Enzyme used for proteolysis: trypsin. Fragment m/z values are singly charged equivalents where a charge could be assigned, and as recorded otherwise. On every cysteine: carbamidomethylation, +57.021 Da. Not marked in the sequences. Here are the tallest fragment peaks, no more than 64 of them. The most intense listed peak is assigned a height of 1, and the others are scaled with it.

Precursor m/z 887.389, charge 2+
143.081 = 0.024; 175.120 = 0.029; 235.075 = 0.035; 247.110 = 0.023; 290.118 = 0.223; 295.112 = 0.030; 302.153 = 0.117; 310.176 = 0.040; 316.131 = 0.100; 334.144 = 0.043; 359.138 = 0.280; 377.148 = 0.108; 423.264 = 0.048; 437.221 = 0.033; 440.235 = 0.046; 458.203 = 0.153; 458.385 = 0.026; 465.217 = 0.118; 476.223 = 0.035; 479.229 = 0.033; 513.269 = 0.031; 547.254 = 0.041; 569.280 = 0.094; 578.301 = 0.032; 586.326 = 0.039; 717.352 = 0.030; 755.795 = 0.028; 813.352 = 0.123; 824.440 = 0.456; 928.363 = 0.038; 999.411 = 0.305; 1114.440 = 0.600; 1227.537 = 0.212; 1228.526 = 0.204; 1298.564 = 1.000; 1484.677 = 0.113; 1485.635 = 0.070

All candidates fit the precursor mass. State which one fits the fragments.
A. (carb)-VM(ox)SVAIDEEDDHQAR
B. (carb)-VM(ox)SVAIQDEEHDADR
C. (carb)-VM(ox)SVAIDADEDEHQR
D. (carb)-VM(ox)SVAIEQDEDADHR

Choose C, (carb)-VM(ox)SVAIDADEDEHQR.

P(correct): 0.85
Peak labels:
143.081  b1
175.120  y1
235.075  internal-M(ox)S
290.118  b2
316.131  internal-M(ox)SV-H2O
334.144  internal-M(ox)SV
359.138  b3-H2O
377.148  b3
440.235  y3
458.203  b4-H2O
476.223  b4
547.254  b5
569.280  y4
813.352  y6
928.363  y7
999.411  y8
1114.440  y9
1227.537  y10
1298.564  y11
1484.677  y13